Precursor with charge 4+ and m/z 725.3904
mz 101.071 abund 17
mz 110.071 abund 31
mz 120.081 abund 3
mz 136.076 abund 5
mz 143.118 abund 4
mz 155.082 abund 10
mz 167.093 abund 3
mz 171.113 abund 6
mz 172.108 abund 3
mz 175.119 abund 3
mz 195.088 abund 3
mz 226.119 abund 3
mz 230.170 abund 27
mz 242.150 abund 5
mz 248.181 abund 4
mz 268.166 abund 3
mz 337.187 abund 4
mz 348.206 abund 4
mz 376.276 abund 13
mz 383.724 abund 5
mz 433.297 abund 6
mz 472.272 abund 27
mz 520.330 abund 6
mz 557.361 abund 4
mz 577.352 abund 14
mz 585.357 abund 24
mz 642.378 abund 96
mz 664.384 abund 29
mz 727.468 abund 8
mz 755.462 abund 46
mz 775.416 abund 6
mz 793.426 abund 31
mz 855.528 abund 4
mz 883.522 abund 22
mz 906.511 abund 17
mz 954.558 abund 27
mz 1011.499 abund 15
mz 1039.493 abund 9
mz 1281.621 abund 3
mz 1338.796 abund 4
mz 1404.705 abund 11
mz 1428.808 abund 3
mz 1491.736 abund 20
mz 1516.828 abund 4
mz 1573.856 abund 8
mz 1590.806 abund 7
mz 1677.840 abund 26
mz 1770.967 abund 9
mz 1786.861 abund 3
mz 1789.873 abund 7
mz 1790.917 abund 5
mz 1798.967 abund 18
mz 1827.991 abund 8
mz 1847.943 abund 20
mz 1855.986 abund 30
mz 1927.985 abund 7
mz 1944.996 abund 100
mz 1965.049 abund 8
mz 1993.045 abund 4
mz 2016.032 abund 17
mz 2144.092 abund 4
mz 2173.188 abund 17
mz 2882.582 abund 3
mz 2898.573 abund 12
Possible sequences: unknown
Precursor neutral mass: 2897.532 Da

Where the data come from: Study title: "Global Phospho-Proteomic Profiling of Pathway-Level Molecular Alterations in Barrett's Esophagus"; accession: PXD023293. The sample was taken from Homo sapiens. Conditions of this sample: material: esophageal biopsy; multiplexed: Barrett's esophagus, paired adjacent normal and non-Barrett's control biopsies. Digestion: trypsin. Instrument used: Q Exactive HF-X. Fragment peaks have been charge-reduced to 1+ wherever their charge could be determined.